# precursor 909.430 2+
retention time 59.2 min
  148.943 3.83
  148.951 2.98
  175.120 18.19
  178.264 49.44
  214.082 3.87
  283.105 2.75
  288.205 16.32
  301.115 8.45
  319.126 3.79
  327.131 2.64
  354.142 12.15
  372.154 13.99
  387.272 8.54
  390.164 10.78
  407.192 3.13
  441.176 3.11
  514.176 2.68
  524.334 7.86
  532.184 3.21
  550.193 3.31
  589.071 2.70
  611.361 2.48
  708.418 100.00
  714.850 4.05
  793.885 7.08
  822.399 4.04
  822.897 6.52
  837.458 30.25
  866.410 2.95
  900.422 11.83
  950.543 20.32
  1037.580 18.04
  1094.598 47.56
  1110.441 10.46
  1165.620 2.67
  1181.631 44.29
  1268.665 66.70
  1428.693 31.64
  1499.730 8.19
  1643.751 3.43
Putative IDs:
* SSGSAC[Carbamidomethyl]SSGSLEPSHVLR (prob. 0.99)
PTMs: carbamidomethylation on C6
Molecular formula: C72H120N24O29S
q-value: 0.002
Taxon: Rhizobium etli
Observed mass: 1816.845 Da
Specificity: one end was not made by the enzyme
Residues whose order the peaks leave open: none
What each peak is: 175.120 [y1], 214.082 [b3-18], 288.205 [y2], 301.115 [b4-18], 319.126 [b4], 372.154 [b5-18], 387.272 [y3], 390.164 [b5], 524.334 [y4], 532.184 [b6-18], 550.193 [b6], 611.361 [y5], 708.418 [y6], 714.850 [y13^2], 793.885 [y15^2], 822.399 [y16^2], 822.897 [y16^2 M+1], 837.458 [y7], 900.422 [p-18^2], 950.543 [y8], 1037.580 [y9], 1094.598 [y10], 1110.441 [b12], 1181.631 [y11], 1268.665 [y12], 1428.693 [y13], 1499.730 [y14], 1643.751 [b17]

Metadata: Sampled organism(s): Rhizobium etli CFN 42. Recorded for this sample: strain: CFN42; material: bacteroids from root nodules; setting: symbiosis with Phaseolus vulgaris; time: 18 days post-inoculation. Protease used: trypsin. Acquisition: HCD on LTQ.